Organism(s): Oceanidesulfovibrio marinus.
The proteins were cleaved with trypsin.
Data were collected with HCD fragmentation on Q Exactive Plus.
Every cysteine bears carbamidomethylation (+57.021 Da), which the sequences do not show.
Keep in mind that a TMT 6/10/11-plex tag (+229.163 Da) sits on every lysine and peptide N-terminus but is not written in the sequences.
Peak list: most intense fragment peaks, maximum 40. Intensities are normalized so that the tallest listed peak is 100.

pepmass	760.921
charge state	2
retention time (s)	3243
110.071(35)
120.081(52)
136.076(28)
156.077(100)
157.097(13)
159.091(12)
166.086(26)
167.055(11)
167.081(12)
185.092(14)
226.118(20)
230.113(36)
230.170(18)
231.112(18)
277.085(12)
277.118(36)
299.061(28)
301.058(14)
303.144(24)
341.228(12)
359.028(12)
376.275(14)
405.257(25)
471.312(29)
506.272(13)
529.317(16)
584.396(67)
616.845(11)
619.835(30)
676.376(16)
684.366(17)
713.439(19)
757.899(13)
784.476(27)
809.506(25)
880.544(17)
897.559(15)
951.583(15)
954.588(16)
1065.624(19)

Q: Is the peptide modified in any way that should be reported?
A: Nope.

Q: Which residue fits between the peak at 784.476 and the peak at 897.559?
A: Taking the difference yields 113.083, in agreement with leucine or isoleucine (L/I), residue mass 113.084.

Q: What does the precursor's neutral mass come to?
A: 1519.827 Da, which is the difference m/z − 1.00728 multiplied by 2.

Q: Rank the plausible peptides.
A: {"ALDLAALGYTFH": "confident, 99%"}

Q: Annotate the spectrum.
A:
156.077 y1
120.081 imm F
110.071 imm H
136.076 imm Y
784.476 b6
303.144 y2
713.439 b5
230.170 whole tag
954.588 b8
529.317 b3
897.559 b7

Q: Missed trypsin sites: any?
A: None were missed.